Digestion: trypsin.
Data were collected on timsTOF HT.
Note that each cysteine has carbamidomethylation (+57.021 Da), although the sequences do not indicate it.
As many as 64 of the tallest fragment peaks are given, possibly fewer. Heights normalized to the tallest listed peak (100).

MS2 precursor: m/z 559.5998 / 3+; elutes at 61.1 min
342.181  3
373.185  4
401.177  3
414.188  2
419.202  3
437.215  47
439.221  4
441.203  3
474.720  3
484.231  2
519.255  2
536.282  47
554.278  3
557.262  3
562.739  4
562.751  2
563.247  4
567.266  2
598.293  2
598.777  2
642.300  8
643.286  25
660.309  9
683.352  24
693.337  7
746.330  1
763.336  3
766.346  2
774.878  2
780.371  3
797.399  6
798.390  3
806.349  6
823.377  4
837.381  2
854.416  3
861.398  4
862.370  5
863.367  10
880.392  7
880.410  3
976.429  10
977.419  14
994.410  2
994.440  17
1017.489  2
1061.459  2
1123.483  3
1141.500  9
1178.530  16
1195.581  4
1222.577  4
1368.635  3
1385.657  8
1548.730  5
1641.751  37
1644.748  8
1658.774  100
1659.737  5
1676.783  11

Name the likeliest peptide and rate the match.
- QYRPDYGNFVFDR (very high, 99%)

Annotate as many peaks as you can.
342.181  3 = y5^2
373.185  4 = unknown
401.177  3 = unknown
414.188  2 = unknown
419.202  3 = y3-H2O
437.215  47 = y3
439.221  4 = unknown
441.203  3 = unknown
474.720  3 = unknown
484.231  2 = unknown
519.255  2 = y4-NH3
536.282  47 = y4
554.278  3 = unknown
557.262  3 = unknown
562.739  4 = b9-NH3^2
562.751  2 = unknown
563.247  4 = unknown
567.266  2 = unknown
598.293  2 = unknown
598.777  2 = unknown
642.300  8 = b5-H2O
643.286  25 = b5-NH3
660.309  9 = b5
683.352  24 = y5
693.337  7 = y11^2
746.330  1 = unknown
763.336  3 = unknown
766.346  2 = y12-NH3^2
774.878  2 = y12^2
780.371  3 = y6-NH3
797.399  6 = y6
798.390  3 = unknown
806.349  6 = b6-NH3
823.377  4 = b6
837.381  2 = y7-NH3
854.416  3 = y7
861.398  4 = unknown
862.370  5 = b7-H2O
863.367  10 = b7-NH3
880.392  7 = b7
880.410  3 = unknown
976.429  10 = b8-H2O
977.419  14 = b8-NH3
994.410  2 = unknown
994.440  17 = b8
1017.489  2 = y8
1061.459  2 = unknown
1123.483  3 = b9-H2O
1141.500  9 = b9
1178.530  16 = unknown
1195.581  4 = unknown
1222.577  4 = b10-H2O
1368.635  3 = y11-NH3
1385.657  8 = y11
1548.730  5 = y12
1641.751  37 = unknown
1644.748  8 = unknown
1658.774  100 = unknown
1659.737  5 = unknown
1676.783  11 = parent

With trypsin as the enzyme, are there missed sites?
Missed sites: 0.

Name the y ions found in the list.
y3, y4, y5, y6, y7, y8, y11 and y12.

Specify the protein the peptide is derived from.
Cyanophage baseplate Pam3 plug gp18 domain-containing protein (A0A6M4B9Y7, Pseudomonas phage), residues 63 to 75.

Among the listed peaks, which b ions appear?
b5, b6, b7, b8 and b9.